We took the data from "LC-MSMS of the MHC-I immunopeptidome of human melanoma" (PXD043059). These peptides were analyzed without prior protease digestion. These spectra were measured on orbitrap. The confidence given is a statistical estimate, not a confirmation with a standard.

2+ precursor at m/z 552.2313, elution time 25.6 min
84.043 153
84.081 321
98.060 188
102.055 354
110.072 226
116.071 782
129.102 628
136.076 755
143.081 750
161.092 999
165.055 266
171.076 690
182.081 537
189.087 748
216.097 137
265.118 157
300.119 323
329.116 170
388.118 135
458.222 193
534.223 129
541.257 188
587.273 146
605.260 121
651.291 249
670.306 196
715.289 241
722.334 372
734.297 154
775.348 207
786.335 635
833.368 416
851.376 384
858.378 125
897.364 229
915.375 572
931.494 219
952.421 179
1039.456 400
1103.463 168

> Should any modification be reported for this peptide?
Yes. The peptide carries the following: oxidation on M8.

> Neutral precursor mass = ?
The m/z less the proton mass (1.00728), all multiplied by 2, is 1102.448 Da.

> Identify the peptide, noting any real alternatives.
STEAKEEM[Oxidation]Y (prob. 99%)

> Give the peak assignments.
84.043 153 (E-H2O immonium)
84.081 321 (K-NH3 immonium)
98.060 188 (none)
102.055 354 (E immonium)
110.072 226 (none)
116.071 782 (none)
129.102 628 (none)
136.076 755 (Y immonium)
143.081 750 (none)
161.092 999 (a2+)
165.055 266 (none)
171.076 690 (b2-H2O+)
182.081 537 (y1+)
189.087 748 (b2+)
216.097 137 (none)
265.118 157 (y2-CH4SO+)
300.119 323 (b3-H2O+)
329.116 170 (y2+)
388.118 135 (none)
458.222 193 (internal EAKE)
534.223 129 (internal KEEM[Oxidation])
541.257 188 (none)
587.273 146 (none)
605.260 121 (none)
651.291 249 (none)
670.306 196 (none)
715.289 241 (y5+)
722.334 372 (y6-CH4SO+)
734.297 154 (none)
775.348 207 (b7+)
786.335 635 (y6+)
833.368 416 (none)
851.376 384 (y7-CH4SO+)
858.378 125 (b8-CH4SO+)
897.364 229 (y7-H2O+)
915.375 572 (y7+)
931.494 219 (none)
952.421 179 (y8-CH4SO+)
1039.456 400 (none)
1103.463 168 (none)

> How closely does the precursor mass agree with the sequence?
Against the calculated m/z of 552.2317, the error is -0.7 ppm.

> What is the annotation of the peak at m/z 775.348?
The peak at m/z 775.348 is the ion b7+, which here means the first 7 residues (STEAKEE), charge 1+.

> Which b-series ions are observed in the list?
b2 and b7.